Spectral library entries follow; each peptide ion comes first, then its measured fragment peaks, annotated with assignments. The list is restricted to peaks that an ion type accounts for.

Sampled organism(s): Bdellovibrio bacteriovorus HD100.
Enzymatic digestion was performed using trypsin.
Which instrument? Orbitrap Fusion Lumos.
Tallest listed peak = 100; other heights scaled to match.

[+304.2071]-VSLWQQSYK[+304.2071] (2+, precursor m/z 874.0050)
(404.282,100.0) [b1],
(604.397,73.5) [b3],
(451.319,68.5) [y1],
(491.313,62.2) [b2],
(701.415,60.6) [y3],
(614.381,46.8) [y2],
(376.287,43.5) [a1],
(305.214,40.2) [intact tag],
(1344.736,37.4) [y8 13C],
(790.478,35.4) [b4],
(918.530,34.8) [b5],
(957.531,34.3) [y5],
(829.474,33.2) [y4],
(1047.600,27.3) [b6 13C],
(1343.724,26.3) [y8],
(1046.592,23.0) [b6],
(586.387,21.9) [b3-18],
(1143.612,21.8) [y6],
(940.508,20.0) [y5-17],
(762.481,19.8) [a4],
(812.448,17.7) [y4-17],
(1133.630,16.1) [b7],
(576.402,14.8) [a3],
(811.464,11.8) [y4-18],
(315.145,7.4) [internal-WQ],
(1256.685,7.1) [y7],
(1126.584,6.7) [y6-17]
Confidence: 99%

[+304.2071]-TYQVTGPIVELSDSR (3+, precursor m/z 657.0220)
(697.385,100.0) [b3],
(805.403,59.7) [y7],
(262.151,55.5) [y2],
(569.326,51.1) [b2],
(706.335,43.6) [y6],
(406.263,43.3) [b1],
(1015.541,32.3) [y9],
(796.453,27.7) [b4],
(577.294,26.0) [y5],
(1072.563,25.9) [y10],
(183.149,23.6) [internal-PI-28],
(1173.607,21.1) [y11],
(954.524,18.7) [b6],
(918.487,17.7) [y8],
(136.075,16.8) [imm Y],
(669.390,15.3) [a3],
(897.500,13.2) [b5],
(211.144,10.8) [internal-PI],
(464.209,10.3) [y4],
(768.457,9.3) [a4],
(268.165,7.2) [internal-GPI],
(305.215,7.1) [intact tag],
(541.332,6.9) [a2],
(377.178,6.0) [y3],
(551.316,5.8) [b2-18],
(229.118,4.5) [internal-VE],
(879.493,4.0) [b5-18],
(779.432,3.8) [b4-17],
(1272.687,3.5) [y12]
Confidence: 99%

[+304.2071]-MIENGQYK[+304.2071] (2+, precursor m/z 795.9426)
(436.254,100.0) [b1],
(614.383,72.6) [y2],
(451.320,71.4) [y1],
(977.505,63.5) [b6],
(678.381,52.3) [b3],
(549.339,52.1) [b2],
(799.462,43.4) [y4],
(1042.547,39.7) [y6],
(305.213,39.2) [intact tag],
(913.505,36.1) [y5],
(408.260,31.4) [a1],
(787.429,31.0) [prec-17^2],
(1155.635,29.9) [y7],
(1140.568,27.8) [b7],
(792.423,25.4) [b4],
(786.943,17.5) [prec-18^2],
(849.446,17.1) [b5],
(742.441,17.0) [y3],
(521.343,14.3) [a2],
(1112.572,13.8) [a7],
(1025.524,11.0) [y6-17]
Confidence: 99%